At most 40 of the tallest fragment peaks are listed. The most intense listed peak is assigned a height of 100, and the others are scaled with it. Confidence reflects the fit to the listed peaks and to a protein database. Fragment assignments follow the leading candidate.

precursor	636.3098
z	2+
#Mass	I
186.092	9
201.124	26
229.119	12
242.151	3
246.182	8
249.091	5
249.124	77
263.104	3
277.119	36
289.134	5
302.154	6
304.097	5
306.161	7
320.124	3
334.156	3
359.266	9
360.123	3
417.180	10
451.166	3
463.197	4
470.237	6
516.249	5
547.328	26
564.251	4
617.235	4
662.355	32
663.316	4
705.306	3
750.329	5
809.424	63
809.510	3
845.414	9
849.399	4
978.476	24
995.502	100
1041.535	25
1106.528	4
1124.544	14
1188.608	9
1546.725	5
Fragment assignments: 246.182 (y2 +VK), 359.266 (y3 +L), 547.328 (y5 +GM), 662.355 (y6 +D), 809.424 (y7 +F), 995.502 (y8 +W), 1124.544 (y9 +E), 277.119 (b2 +FE), 463.197 (b3 +W), 978.476 (y8-17), 1106.528 (y9-18), 249.124 (a2), 263.104 (FD internal), 302.154 (GML internal), 304.097 (DGM internal), 306.161 (WF-28 internal), 320.124 (FDG internal), 334.156 (WF internal), 417.180 (DGML internal), 451.166 (FDGM internal)
Possible sequences:
1. FEWFDGMLVK (firm)
Mods: none; Elemental formula: C62H86N12O15S; Explained intensity: 75%; Bond coverage: 7 of 9; Source protein: Midasin (MDN1, Q12019); Taxon: Saccharomyces cerevisiae; Neutral mass: 1270.605 Da; Order not shown by the fragments: G6-M7, V9-K10

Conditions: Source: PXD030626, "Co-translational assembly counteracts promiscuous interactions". Sampled organism(s): Saccharomyces cerevisiae. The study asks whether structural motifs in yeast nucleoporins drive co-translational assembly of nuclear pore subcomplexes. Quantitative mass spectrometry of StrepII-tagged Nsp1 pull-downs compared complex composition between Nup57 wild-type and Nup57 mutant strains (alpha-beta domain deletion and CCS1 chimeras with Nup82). Conditions of this sample: material: affinity pull-down eluate. enzyme=trypsin. The instrument was Orbitrap Fusion Lumos. The software merged each recognised isotope cluster into one peak at charge 1.